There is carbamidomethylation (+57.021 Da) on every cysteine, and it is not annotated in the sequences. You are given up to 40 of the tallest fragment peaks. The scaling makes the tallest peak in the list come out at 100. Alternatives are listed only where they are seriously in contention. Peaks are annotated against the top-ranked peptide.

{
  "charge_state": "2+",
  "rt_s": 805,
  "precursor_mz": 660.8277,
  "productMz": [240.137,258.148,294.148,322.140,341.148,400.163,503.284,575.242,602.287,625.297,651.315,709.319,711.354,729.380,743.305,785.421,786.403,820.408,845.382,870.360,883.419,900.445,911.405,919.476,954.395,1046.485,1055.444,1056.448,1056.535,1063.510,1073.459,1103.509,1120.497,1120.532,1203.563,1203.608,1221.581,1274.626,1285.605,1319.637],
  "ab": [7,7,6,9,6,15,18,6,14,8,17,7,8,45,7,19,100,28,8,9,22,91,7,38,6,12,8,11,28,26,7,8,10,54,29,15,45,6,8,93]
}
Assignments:
503.284,y4
729.380,y6
786.403,y7
900.445,y8
1063.510,y9
1120.532,y10
1221.581,y11
258.148,b3
883.419,y8-NH3
1046.485,y9-NH3
1103.509,y10-NH3
1203.563,y11-H2O
602.287,y11-H2O++
240.137,b3-H2O
322.140,internal TGY
341.148,internal PEN
Candidate: VTGYNGPENLEK 0.99
Modified residues: none | Calculated monoisotopic mass: 1319.6357 Da | Error: +3.9 ppm | Matched intensity: 57%
Likely also present: DFHVDEQTTVK (2+, m/z 659.82): b3 400.163, b6 743.305, y7 820.408, y8 919.476, y9 1056.535, b9 1073.459, y10 1203.608

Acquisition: The peptides result from digestion with trypsin. Tandem mass spectra were obtained on timsTOF Pro.